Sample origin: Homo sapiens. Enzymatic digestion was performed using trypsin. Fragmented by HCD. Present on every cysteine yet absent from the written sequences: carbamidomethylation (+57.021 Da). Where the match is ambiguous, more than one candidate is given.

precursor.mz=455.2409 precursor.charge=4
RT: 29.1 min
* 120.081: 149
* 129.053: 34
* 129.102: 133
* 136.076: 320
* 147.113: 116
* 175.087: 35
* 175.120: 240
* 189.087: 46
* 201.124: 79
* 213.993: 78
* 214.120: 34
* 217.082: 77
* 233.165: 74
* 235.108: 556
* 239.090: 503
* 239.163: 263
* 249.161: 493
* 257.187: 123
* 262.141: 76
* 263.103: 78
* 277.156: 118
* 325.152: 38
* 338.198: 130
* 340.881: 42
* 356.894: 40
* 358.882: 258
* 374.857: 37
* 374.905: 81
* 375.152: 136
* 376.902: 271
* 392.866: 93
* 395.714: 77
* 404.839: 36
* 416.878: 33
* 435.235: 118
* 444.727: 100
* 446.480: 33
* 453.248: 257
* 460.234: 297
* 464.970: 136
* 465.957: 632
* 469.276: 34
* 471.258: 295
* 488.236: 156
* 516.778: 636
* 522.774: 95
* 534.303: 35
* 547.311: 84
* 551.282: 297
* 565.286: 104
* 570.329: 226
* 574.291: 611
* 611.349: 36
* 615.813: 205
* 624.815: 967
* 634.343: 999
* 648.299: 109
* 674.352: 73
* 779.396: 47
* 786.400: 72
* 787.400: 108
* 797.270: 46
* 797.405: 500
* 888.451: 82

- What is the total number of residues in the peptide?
  16 residues.

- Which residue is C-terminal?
  Arginine (R)

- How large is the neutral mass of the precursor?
  1816.934 Da [(m/z − 1.00728) × 4].

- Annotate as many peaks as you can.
  y1+ at 175.120; b6-NH3++ at 277.156; y5++ at 338.198; y6++ at 395.714; y10+++ at 416.878; b5-H2O+ at 453.248; y7++ at 460.234; b5+ at 471.258; y8++ at 516.778; y9-H2O++ at 565.286; b6+ at 570.329; y9++ at 574.291; y10-H2O++ at 615.813; y10++ at 624.815; y11++ at 674.352; b8+ at 786.400

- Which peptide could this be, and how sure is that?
  KGPSTVTDLEDTKRDR
Match confidence: 99%

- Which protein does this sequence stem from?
  AP-2 complex subunit alpha-2 (AP2A2, O94973), residues 619 to 634.

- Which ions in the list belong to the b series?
  b5, b6 and b8.

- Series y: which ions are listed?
  y1, y5, y6, y7, y8, y9, y10 and y11.

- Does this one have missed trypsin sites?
  3: after K1, K13 and R14.